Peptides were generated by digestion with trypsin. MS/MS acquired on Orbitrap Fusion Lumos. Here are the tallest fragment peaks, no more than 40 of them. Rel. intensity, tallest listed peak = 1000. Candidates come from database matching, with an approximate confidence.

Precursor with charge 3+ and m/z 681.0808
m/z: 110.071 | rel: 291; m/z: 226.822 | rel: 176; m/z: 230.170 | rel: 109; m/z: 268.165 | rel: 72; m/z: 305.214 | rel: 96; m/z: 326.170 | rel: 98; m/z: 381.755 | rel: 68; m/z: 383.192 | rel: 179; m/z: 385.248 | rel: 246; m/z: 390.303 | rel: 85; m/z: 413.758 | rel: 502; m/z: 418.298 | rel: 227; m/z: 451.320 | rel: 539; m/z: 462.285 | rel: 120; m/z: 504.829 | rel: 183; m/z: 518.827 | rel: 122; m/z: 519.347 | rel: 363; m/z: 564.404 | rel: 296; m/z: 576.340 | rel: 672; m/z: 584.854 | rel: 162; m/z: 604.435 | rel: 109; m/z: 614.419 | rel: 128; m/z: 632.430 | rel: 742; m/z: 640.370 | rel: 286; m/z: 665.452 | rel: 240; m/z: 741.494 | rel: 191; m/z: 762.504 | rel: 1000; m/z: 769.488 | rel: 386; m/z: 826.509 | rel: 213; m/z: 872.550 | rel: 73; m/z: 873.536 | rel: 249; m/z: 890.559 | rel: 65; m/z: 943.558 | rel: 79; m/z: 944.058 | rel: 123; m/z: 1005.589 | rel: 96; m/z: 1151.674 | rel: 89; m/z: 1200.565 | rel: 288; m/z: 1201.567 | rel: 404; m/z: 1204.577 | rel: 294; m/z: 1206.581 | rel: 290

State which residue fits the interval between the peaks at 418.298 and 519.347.
The match is threonine (T): gap 101.049, residue mass 101.048.

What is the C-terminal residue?
Lysine, written K.

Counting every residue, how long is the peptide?
It has 13 residues.

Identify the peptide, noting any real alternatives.
(+304.21)-ITLHGPLDQPTLK(+304.21)
Conf.: very strong, 99%
Other contenders: -

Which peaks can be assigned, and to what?
110.071 [imm H] | 268.165 [internal GPL] | 305.214 [cleaved tag] | 326.170 [internal PLD] | 381.755 [y4++] | 383.192 [internal GPLD] | 385.248 [b4++] | 390.303 [a1] | 413.758 [b5++] | 418.298 [b1] | 451.320 [y1] | 462.285 [b6++] | 518.827 [b7++] | 519.347 [b2] | 564.404 [y2] | 576.340 [b8++] | 604.435 [a3] | 614.419 [b3-H2O] | 632.430 [b3] | 640.370 [b9++] | 665.452 [y3] | 741.494 [a4] | 762.504 [y4] | 769.488 [b4] | 826.509 [b5] | 872.550 [y5-H2O] | 873.536 [y5-NH3] | 890.559 [y5] | 1005.589 [y6] | 1151.674 [b8]

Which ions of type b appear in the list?
b1, b2, b3, b4, b5, b6, b7, b8 and b9.

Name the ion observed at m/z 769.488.
m/z 769.488 is due to b4, that is, the first 4 residues (ITLH), charge 1+.

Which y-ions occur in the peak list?
y1, y2, y3, y4, y5 and y6.